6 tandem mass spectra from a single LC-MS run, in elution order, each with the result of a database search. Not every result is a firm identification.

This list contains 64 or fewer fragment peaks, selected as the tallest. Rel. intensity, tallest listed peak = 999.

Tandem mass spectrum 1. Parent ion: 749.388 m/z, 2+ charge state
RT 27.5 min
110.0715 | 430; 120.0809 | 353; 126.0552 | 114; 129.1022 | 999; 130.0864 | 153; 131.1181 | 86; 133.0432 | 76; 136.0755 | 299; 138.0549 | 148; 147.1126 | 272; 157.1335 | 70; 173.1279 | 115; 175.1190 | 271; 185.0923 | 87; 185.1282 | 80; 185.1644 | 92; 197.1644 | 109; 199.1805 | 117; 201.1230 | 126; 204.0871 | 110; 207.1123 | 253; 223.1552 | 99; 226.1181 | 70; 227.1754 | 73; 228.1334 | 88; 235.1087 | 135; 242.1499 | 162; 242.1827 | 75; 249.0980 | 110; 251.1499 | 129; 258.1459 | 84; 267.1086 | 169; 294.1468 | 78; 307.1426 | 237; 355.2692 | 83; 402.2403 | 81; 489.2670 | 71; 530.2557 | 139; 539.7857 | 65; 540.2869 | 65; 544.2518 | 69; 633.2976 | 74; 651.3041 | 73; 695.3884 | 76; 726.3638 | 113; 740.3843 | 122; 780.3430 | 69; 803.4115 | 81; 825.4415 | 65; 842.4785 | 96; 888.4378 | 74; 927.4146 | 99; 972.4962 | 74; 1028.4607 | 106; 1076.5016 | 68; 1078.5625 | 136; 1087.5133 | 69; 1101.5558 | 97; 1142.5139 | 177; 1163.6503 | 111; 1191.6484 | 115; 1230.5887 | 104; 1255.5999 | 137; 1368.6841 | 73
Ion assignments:
| m/z | ion |
|---|---|
| 147.1126 | y1 |
| 651.3041 | y5 |
| 780.3430 | y6 |
| 927.4146 | y7 |
| 1028.4607 | y8 |
| 1142.5139 | y9 |
| 1255.5999 | y10 |
| 1368.6841 | y11 |
| 242.1827 | b2 |
| 355.2692 | b3 |
| 129.1022 | y1-H2O |
| 130.0864 | y1-NH3 |
| 258.1459 | y2-H2O |
| 633.2976 | y5-H2O |
| 740.3843 | precursor-NH3++ |
| 120.0809 | imm F |
Suggested sequence: KLINTFENNFEK picked at isotope +1
Assignment confidence: very high, 99%
Modified residues: none
Backbone bonds with an ion: 8 of 11
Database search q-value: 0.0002

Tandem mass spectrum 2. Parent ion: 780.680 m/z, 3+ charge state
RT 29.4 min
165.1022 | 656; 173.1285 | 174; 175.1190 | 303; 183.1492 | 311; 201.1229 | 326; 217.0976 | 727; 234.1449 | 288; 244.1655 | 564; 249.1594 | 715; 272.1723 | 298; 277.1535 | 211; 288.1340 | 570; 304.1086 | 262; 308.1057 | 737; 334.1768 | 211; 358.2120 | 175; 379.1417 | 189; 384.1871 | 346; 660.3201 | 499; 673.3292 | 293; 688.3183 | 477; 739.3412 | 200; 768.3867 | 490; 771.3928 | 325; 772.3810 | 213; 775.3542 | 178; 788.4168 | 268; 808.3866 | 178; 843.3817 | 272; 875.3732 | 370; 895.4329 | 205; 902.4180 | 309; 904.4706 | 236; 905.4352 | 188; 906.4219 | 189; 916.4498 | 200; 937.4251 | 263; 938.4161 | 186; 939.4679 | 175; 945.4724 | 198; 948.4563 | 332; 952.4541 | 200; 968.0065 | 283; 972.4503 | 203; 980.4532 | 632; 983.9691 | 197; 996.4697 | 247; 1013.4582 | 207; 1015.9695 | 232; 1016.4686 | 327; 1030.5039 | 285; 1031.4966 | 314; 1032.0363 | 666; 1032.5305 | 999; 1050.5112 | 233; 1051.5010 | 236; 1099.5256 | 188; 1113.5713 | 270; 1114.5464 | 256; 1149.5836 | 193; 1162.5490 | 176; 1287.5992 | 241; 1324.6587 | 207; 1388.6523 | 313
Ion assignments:
| m/z | ion |
|---|---|
| 244.1655 | y2 |
| 358.2120 | y3 |
| 673.3292 | y5 |
| 916.4498 | y7 |
| 1031.4966 | y8 |
| 1388.6523 | y11 |
| 875.3732 | y14++ |
| 980.4532 | y16++ |
| 1015.9695 | y17++ |
| 308.1057 | b2 |
| 379.1417 | b3 |
| 1013.4582 | y8-H2O |
| 1324.6587 | y11-CH4SO |
| 843.3817 | y14-CH4SO++ |
| 948.4563 | y16-CH4SO++ |
| 983.9691 | y17-CH4SO++ |
| 1016.4686 | y17++ M+1 |
Suggested sequence: FC(cam)APISNC(cam)PIM(ox)DKDWENPK picked at isotope +2
Assignment confidence: high, 95%
Modified residues: carbamidomethylation on C2, carbamidomethylation on C8 and oxidation on M11
Backbone bonds with an ion: 9 of 18
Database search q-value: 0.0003

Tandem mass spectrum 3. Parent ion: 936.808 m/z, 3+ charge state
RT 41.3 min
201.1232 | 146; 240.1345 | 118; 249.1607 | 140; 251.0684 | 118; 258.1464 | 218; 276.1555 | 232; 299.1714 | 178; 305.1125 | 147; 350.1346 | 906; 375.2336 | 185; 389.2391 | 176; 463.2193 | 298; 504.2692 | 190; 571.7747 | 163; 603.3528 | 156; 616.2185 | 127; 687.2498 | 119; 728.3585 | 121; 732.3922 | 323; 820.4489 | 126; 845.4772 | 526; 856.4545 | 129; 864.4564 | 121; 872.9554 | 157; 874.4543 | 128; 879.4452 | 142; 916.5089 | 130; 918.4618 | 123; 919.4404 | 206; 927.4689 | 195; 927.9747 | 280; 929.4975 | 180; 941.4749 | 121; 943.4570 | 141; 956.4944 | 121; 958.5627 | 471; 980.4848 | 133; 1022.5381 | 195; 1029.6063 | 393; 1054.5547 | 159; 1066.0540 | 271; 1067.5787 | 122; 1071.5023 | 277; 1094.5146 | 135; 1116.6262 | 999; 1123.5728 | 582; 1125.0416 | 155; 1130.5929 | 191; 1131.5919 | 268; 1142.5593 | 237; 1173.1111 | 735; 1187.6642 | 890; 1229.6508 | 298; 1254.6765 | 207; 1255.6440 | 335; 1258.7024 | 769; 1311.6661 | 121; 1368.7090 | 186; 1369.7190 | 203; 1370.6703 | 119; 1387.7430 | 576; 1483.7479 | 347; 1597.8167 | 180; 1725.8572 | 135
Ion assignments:
| m/z | ion |
|---|---|
| 276.1555 | y2 |
| 872.9554 | y15++ |
| 929.4975 | y16++ |
| 1022.5381 | y17++ |
| 1066.0540 | y18++ |
| 1123.5728 | y19++ |
| 1173.1111 | y20++ |
| 1229.6508 | y21++ |
| 874.4543 | y22+++ |
| 350.1346 | b3 |
| 463.2193 | b4 |
| 258.1464 | y2-H2O |
Suggested sequence: DAYIVDSWINEKEDRLEAALTVEK picked at isotope +1
Assignment confidence: high, 90%
Modified residues: none
Backbone bonds with an ion: 9 of 23
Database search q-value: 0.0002

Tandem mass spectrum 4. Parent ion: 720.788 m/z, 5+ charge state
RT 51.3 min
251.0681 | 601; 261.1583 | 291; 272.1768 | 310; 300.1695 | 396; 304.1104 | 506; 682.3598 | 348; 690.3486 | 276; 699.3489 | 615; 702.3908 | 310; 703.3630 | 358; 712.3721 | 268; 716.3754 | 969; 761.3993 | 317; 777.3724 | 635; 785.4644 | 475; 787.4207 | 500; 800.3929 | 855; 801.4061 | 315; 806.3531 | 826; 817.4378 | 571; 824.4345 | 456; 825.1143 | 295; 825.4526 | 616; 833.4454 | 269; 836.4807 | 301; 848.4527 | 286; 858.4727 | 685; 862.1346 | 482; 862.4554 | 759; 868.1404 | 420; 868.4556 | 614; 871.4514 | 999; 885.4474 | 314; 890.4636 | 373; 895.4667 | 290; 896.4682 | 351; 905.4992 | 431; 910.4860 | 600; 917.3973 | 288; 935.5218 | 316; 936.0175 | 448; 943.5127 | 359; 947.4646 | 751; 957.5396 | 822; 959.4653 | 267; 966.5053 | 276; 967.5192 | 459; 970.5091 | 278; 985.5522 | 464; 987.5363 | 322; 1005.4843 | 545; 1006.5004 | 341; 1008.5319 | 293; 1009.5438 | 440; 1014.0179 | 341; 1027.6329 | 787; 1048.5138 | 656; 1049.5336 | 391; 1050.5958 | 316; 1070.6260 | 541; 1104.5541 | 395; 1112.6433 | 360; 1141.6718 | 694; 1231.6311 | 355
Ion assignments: no assignments
Suggested sequence: no confident match

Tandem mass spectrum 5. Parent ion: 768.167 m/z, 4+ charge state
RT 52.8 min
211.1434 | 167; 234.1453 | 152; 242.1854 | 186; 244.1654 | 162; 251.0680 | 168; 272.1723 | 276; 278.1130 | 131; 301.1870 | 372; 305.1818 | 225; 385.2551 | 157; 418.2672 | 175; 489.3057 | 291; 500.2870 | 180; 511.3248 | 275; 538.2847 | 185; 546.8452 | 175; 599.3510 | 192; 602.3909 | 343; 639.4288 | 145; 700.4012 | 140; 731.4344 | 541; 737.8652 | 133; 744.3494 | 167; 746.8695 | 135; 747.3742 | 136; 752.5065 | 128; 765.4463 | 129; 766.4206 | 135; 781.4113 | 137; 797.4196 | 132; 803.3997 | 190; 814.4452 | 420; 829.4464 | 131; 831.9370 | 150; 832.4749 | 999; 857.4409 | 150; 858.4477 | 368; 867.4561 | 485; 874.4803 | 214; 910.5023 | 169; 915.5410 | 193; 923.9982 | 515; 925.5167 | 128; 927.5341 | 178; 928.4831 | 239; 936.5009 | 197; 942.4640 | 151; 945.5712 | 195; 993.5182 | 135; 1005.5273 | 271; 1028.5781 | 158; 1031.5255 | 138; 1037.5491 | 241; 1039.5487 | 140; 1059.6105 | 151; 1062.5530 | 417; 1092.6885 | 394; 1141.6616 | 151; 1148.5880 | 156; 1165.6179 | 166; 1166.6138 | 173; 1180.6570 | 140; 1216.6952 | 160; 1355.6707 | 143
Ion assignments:
| m/z | ion |
|---|---|
| 234.1453 | y2 |
| 305.1818 | y3 |
| 418.2672 | y4 |
| 489.3057 | y5 |
| 602.3909 | y6 |
| 731.4344 | y7 |
| 832.4749 | y8 |
| 945.5712 | y9 |
| 1059.6105 | y10 |
| 242.1854 | b2 |
| 781.4113 | b14++ |
| 831.9370 | b15++ |
| 867.4561 | b16++ |
| 923.9982 | b17++ |
| 1005.5273 | b18++ |
| 1062.5530 | b19++ |
| 927.5341 | y9-H2O |
| 858.4477 | b16-H2O++ |
| 211.1434 | internal PL |
| 278.1130 | internal YN |
Suggested sequence: IKPLNEASDIETHLTALYNLTELALASK picked at isotope +1
Assignment confidence: very high, 99%
Modified residues: none
Backbone bonds with an ion: 14 of 27
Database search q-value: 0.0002

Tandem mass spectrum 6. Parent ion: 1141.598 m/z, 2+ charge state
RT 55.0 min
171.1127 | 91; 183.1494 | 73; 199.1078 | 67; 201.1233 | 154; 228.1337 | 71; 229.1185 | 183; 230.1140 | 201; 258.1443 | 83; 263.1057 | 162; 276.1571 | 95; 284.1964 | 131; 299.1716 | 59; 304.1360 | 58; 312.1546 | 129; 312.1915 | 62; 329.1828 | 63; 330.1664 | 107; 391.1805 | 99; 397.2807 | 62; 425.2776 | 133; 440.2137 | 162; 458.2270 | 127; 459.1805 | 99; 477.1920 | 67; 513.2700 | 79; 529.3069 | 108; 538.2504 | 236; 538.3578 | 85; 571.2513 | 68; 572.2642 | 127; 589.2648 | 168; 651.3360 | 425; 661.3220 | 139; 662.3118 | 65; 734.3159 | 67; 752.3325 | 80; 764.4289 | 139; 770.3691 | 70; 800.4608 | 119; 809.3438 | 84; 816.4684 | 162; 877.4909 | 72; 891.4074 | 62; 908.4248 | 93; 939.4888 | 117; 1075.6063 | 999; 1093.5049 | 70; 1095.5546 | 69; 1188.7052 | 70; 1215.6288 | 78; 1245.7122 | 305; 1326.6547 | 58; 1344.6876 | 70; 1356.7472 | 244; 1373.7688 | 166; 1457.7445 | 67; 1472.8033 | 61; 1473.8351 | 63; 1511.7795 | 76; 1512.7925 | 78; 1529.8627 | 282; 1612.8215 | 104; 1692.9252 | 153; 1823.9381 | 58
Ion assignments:
| m/z | ion |
|---|---|
| 276.1571 | y2 |
| 391.1805 | y3 |
| 538.2504 | y4 |
| 651.3360 | y5 |
| 764.4289 | y6 |
| 877.4909 | y7 |
| 1075.6063 | y9 |
| 1188.7052 | y10 |
| 1245.7122 | y11 |
| 1373.7688 | y12 |
| 1529.8627 | y14 |
| 1692.9252 | y15 |
| 1823.9381 | y16 |
| 229.1185 | b2 |
| 330.1664 | b3 |
| 458.2270 | b4 |
| 589.2648 | b5 |
| 752.3325 | b6 |
| 809.3438 | b7 |
| 908.4248 | b8 |
| 1093.5049 | b10 |
| 258.1443 | y2-H2O |
| 1356.7472 | y12-NH3 |
| 312.1546 | b3-H2O |
| 440.2137 | b4-H2O |
| 571.2513 | b5-H2O |
| 734.3159 | b6-H2O |
| 891.4074 | b8-NH3 |
| 1612.8215 | b15-H2O |
| 201.1233 | a2 |
| 171.1127 | internal GI |
| 199.1078 | internal PT |
| 228.1337 | internal VQ |
| 230.1140 | internal TQ |
| 263.1057 | internal FD |
| 299.1716 | internal QGI |
| 312.1915 | internal IPT |
| 425.2776 | internal IPTL |
| 538.3578 | internal PTLIL |
Suggested sequence: DLTQMYGVQGIPTLILFDEK picked at isotope +1
Assignment confidence: very high, 99%
Modified residues: none
Backbone bonds with an ion: 16 of 19
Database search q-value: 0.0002
From protein: Nucleoredoxin (pdam_00013998, A0A3M6TIK7)

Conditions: Origin (species): Pocillopora acuta. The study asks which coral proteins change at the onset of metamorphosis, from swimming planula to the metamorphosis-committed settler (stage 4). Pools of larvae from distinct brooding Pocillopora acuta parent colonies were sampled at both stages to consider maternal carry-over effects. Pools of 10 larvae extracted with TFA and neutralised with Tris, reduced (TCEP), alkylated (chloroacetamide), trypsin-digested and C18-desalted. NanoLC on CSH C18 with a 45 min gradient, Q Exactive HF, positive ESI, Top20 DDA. Experimental condition: material: whole larvae (pool of 10); time: stage 4 settler. Protease: trypsin. Fragment spectra were generated by HCD and measured on Q Exactive HF.